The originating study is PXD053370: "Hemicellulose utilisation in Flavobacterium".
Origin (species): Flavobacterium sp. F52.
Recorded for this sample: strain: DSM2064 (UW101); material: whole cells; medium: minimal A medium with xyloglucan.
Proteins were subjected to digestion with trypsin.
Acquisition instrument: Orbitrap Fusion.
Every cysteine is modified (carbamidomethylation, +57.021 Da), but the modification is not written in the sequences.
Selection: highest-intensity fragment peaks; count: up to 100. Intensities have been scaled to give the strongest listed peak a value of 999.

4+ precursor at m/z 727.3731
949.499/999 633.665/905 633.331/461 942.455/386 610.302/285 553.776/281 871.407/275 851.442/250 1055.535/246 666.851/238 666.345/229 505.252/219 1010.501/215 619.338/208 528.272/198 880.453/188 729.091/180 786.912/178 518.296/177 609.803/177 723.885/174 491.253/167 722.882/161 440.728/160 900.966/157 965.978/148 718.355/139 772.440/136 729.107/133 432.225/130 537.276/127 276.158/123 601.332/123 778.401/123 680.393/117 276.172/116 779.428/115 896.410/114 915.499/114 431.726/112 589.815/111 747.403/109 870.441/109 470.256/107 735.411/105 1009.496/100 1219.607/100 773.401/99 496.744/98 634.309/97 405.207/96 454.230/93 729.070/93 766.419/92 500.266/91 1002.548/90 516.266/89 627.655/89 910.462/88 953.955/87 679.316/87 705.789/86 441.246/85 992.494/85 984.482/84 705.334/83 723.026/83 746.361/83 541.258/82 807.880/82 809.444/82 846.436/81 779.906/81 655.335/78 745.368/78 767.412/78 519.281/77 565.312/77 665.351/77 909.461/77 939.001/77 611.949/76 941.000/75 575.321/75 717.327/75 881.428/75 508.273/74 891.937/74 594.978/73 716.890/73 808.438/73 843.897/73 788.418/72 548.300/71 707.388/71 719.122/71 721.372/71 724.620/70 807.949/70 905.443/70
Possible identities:
1. FKEITFNEPVEQLLYLASEHIEEK	near certain, 99%
Molecular formula: C134H204N30O42 | Calculated mass: 2905.4749 Da | Explained intensity: 58% | Cleavages seen: 18 of 23 | Observed mass: 2905.463 Da
Peak identities: 276.158 [y2], 655.335 [y5], 871.407 [y7], 942.455 [y8], 1055.535 [y9], 528.272 [y9(2+)], 609.803 [y10(2+)], 666.345 [y11(2+)], 722.882 [y12(2+)], 786.912 [y13(2+)], 851.442 [y14(2+)], 900.966 [y15(2+)], 949.499 [y16(2+)], 633.331 [y16(3+)], 276.172 [b2], 405.207 [b3], 518.296 [b4], 619.338 [b5], 766.419 [b6], 880.453 [b7], 440.728 [b7(2+)], 1009.496 [b8], 505.252 [b8(2+)], 553.776 [b9(2+)], 788.418 [b13(2+)], 500.266 [y4-18], 778.401 [y13-17(2+)], 941.000 [y16-17(2+)], 601.332 [b5-18], 431.726 [b7-18(2+)], 432.225 [b7-17(2+)], 496.744 [b8-17(2+)], 779.906 [b13-17(2+)], 454.230 [internal PVEQ], 470.256 [internal VEQL], 491.253 [internal EITF], 680.393 [internal PVEQLL], 633.665 [y16(3+) iso1], 666.851 [y11(2+) iso1]